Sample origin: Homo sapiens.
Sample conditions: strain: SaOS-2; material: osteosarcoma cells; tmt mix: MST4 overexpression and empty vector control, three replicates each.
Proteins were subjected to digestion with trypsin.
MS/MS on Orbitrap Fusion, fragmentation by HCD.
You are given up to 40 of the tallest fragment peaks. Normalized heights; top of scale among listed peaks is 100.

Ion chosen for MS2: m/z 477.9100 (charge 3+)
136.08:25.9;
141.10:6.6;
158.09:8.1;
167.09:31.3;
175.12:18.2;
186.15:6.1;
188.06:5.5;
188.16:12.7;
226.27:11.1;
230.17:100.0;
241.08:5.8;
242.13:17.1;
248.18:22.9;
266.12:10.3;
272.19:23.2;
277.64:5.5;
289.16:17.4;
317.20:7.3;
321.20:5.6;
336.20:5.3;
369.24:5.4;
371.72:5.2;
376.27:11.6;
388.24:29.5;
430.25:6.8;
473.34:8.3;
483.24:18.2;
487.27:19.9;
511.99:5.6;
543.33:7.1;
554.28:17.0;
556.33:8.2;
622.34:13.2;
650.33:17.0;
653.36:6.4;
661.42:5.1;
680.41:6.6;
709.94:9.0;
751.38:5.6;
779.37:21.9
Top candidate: [+229.1629]-AEGYEVAH[+57.0215]GGR [0.75]
Neutral mass: 1430.708 Da
Ions assigned:
mz,ion
136.08,immonium Y
158.09,y1-NH3
175.12,y1
230.17,whole tag
242.13,y4^2
277.64,y5^2
289.16,y3
430.25,b2
483.24,y4
487.27,b3
554.28,y5
622.34,a4
650.33,b4
653.36,y6
751.38,a5
779.37,b5